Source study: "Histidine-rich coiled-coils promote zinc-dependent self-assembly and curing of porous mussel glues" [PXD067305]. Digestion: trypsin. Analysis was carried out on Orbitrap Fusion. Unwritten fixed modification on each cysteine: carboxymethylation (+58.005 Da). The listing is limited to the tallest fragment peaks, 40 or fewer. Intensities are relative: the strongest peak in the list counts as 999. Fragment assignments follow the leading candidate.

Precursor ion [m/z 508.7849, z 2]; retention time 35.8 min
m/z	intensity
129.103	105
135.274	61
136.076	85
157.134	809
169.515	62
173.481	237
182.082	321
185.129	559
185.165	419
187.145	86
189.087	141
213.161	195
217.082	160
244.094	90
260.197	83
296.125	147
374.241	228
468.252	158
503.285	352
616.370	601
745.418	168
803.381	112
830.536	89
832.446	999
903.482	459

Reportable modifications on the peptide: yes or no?
Nope.

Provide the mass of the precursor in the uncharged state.
Mass (neutral) 1015.555 Da, computed as (m/z − 1.00728) × 2.

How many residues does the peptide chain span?
It contains 9 residues.

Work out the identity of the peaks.
y2 +LK (260.20), y3 +N (374.24), y4 +E (503.29), y5 +L (616.37), y6 +E (745.42), y7 +S (832.45), y8 +A (903.48), b2 +LA (185.13), y1-H2O (129.10), a2 (157.13), internal SE-CO (189.09), internal SE (217.08), internal EN (244.09)

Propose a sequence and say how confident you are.
1. LASELENLK (0.99)